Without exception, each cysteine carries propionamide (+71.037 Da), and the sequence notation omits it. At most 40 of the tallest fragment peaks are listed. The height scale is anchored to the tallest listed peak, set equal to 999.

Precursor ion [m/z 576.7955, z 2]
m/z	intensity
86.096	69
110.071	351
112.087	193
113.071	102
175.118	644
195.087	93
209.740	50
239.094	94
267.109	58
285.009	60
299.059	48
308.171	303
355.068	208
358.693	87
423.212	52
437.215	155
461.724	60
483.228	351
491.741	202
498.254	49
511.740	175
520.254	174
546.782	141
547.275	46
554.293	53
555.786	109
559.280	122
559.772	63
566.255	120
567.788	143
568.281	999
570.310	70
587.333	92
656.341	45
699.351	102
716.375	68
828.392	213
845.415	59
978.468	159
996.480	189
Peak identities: 175.118 is y1 +R | 587.333 is y4 +QQR | 716.375 is y5 +E | 358.693 is y5^2+ | 845.415 is y6 +E | 423.212 is y6^2+ | 491.741 is y7^2+ +H | 520.254 is y8^2+ +G | 308.171 is b3 +LGH | 437.215 is b4 +E | 566.255 is b5 +E | 978.468 is b8 +QQR | 570.310 is y4-NH3 | 699.351 is y5-NH3 | 828.392 is y6-NH3 | 483.228 is y7-NH3^2+ | 511.740 is y8-NH3^2+ | 567.788 is prec-H2O^2+ | 568.281 is prec-NH3^2+ | 195.087 is int. GH | 267.109 is int. HE | 86.096 is immonium L/I | 110.071 is immonium H | 112.087 is immonium R-NH3
Proposed sequence: LGHEEQQRR
Estimated confidence: 0.99
Chemical formula: C46H77N19O16
Calculated monoisotopic mass: 1151.5796 Da
Cleavages seen: 6 of 8
Protein: Reticulocalbin-2 (Rcn2, Q8BP92)
Residues: 60-68
Taxon: Mus musculus

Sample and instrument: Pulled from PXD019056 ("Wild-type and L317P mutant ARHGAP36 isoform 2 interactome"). The sample material stems from Mus musculus. The peptides come from proteins digested with trypsin.